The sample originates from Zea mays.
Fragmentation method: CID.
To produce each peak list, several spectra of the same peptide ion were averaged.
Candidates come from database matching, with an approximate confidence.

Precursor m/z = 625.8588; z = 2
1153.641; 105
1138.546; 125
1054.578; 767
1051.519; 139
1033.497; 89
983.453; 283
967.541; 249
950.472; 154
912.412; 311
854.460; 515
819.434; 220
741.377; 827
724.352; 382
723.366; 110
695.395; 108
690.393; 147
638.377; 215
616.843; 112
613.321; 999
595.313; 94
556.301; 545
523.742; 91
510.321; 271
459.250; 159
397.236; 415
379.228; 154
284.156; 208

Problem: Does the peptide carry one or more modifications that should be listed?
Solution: The answer is no.

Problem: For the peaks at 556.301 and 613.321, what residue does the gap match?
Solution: Here the gap is 57.020, a match for glycine (G) with its residue mass of 57.021.

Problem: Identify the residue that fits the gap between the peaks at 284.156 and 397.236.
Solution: Gap of 113.080 observed, consistent with residue mass 113.084 for leucine or isoleucine (L/I).

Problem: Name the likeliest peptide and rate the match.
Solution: PVSLIQGPPGTGK
Probability correct: 0.99

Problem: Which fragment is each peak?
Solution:
  284.156 b3
  379.228 b4-18
  397.236 b4
  459.250 y5
  510.321 b5
  556.301 y6
  595.313 y7-18
  613.321 y7
  616.843 p-18^2
  638.377 b6
  695.395 b7
  723.366 y8-18
  724.352 y8-17
  741.377 y8
  854.460 y9
  967.541 y10
  1054.578 y11
  1153.641 y12

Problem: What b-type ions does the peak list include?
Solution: b3, b4, b5, b6 and b7.

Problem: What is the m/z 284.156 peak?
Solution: The peak at m/z 284.156 is b3: the first 3 residues (PVS), charge 1+.